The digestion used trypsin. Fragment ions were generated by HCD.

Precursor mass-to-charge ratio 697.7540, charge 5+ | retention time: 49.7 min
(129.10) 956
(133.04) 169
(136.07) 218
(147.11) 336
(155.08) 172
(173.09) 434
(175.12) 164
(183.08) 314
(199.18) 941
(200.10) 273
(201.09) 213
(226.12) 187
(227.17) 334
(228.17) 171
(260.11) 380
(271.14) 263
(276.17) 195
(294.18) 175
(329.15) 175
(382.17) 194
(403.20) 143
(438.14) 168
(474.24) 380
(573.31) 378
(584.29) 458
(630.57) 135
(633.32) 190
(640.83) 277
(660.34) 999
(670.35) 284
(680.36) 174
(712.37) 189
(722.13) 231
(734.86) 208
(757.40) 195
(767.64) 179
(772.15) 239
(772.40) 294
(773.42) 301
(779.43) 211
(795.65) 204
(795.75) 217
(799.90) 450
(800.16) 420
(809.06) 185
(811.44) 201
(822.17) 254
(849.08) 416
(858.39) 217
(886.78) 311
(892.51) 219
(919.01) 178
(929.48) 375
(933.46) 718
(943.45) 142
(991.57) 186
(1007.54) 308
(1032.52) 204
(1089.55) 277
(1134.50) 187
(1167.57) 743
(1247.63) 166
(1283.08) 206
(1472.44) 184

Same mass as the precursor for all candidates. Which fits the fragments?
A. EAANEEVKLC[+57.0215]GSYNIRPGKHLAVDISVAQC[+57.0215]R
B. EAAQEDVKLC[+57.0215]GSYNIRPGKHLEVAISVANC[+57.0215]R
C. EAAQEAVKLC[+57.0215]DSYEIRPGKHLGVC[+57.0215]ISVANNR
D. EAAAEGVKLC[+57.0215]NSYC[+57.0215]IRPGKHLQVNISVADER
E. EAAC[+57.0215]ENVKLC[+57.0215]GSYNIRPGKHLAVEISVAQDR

Option C. How many b and y ions match? 3 for A, 2 for B, 17 for C, 2 for D and 2 for E.

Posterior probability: 99%
Peak identities: 133.04 [immonium C(cam)], 136.07 [immonium Y], 173.09 [a2], 175.12 [y1], 183.08 [b2-H2O], 201.09 [b2], 271.14 [int. AAQ], 329.15 [int. AQE], 382.17 [b4-H2O], 403.20 [y3], 474.24 [y4], 573.31 [y5], 660.34 [y6], 670.35 [y12++], 757.40 [y20+++], 773.42 [y7], 795.75 [y21+++], 811.44 [y15++], 849.08 [y22+++], 886.78 [y23+++], 929.48 [y24+++], 933.46 [y8], 1032.52 [y9], 1089.55 [y10]